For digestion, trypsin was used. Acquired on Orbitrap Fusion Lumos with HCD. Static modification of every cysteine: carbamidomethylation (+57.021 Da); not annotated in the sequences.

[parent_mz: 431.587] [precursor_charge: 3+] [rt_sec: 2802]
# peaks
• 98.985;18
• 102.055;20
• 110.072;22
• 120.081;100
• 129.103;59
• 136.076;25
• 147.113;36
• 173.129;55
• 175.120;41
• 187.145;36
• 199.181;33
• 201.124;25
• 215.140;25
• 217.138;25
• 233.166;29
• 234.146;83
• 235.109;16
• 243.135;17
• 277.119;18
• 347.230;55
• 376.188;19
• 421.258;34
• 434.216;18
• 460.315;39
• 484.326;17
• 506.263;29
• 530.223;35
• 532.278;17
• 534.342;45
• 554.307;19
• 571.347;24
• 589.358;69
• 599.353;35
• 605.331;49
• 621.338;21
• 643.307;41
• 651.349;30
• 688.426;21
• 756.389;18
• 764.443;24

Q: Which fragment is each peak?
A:
- y1, 147.113
- y2, 234.146
- y3, 347.230
- y4, 460.315
- y5, 589.358
- y6, 688.426
- b4, 506.263
- b5, 605.331
- y1-H2O, 129.103
- y5-H2O, 571.347
- int. FEV, 376.188
- imm(E), 102.055
- imm(F), 120.081

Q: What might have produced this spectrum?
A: TKFEVVEILSK [almost certain]

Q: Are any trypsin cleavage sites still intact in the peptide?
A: 1: after K2.

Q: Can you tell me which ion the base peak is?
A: Peak m/z 120.081 -> imm(F): the immonium ion of phenylalanine.

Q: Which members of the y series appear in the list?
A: y1, y2, y3, y4, y5 and y6.

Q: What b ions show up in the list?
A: b4 and b5.